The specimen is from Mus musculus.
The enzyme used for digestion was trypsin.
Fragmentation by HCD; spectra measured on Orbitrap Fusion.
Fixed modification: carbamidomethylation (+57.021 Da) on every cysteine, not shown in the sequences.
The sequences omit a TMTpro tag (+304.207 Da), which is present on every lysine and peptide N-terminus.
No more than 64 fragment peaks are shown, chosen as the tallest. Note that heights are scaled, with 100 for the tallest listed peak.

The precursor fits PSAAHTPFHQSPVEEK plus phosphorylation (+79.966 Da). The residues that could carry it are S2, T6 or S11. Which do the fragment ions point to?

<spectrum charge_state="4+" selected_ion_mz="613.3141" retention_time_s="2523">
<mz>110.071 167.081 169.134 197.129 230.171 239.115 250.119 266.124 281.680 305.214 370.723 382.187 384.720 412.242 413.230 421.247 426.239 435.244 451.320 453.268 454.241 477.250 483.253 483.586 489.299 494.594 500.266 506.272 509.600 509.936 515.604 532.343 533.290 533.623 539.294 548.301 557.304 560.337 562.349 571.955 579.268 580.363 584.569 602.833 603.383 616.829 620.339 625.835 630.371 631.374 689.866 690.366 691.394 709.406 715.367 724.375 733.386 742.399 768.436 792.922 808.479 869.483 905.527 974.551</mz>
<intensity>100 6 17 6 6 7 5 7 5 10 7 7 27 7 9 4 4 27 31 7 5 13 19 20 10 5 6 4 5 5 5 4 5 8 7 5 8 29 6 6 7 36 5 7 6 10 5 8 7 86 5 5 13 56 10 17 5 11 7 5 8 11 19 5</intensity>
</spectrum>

The modification is placed on S11, which gives PSAAHTPFHQS(ph)PVEEK. When tested against b6++ at 435.244, b9++ at 625.835 and b6 at 869.483, the placement at S11 holds and the placement at T6 does not. It is S11, and not S2, that fits b5++ at 384.720, b3 at 560.337 and b4 at 631.374.

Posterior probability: 0.99
Matched peaks: {"H immonium": 110.071, "b4": 631.374, "y3": 709.406, "y2": 580.363, "y1": 451.320, "b3": 560.337, "b5++": 384.720, "b6++": 435.244, "y5": 905.527, "b11-H3PO4++": 724.375, "int. PV-CO": 169.134, "y3-H2O": 691.394, "y10-H3PO4++": 742.399, "b6": 869.483, "cleaved tag": 305.214, "b2": 489.299, "b9-H2O++": 616.829, "b9++": 625.835, "b8++": 557.304, "y4": 808.479, "int. PFH": 382.187, "b5": 768.436, "int. HQ": 266.124, "y5++": 453.268, "int. HT": 239.115, "int. PV": 197.129, "y2-H2O": 562.349, "a4": 603.383, "b10++ M+1": 690.366, "b8-H2O++": 548.301, "y8-H3PO4++": 620.339, "y11-H3PO4++": 792.922, "y2-H2O++": 281.680, "y6-H3PO4": 974.551, "b10++": 689.866, "a3": 532.343, "b6-H2O++": 426.239}